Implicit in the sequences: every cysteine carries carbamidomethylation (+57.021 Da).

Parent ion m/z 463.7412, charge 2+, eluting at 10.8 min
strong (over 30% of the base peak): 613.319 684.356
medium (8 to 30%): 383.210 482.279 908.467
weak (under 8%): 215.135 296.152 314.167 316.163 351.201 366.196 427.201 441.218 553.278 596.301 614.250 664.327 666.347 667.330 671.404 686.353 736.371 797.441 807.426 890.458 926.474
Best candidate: ELAMVHAR
Match probability: 99%
Not ruled out: none
Modifications: none; Chemical formula: C39H67N13O11S; Matched intensity: 84%; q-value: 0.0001; Precursor neutral mass: 925.468 Da
Matched peaks: y(3) at 383.210; y(4) at 482.279; y(5) at 613.319; y(6) at 684.356; y(7) at 797.441; b(3) at 314.167; y(5)-NH3 at 596.301; y(6)-NH3 at 667.330; b(4)-H2O at 427.201; a(2) at 215.135; parent at 926.474

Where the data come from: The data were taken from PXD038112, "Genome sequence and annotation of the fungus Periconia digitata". Sample: Periconia digitata. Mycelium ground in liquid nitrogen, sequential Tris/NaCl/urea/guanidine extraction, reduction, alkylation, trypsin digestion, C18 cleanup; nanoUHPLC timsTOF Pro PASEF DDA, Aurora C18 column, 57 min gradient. Sample conditions: strain: Y3 (CNCM I-4278); material: mycelium. Digestion of the proteins employed trypsin. The data come from timsTOF Pro.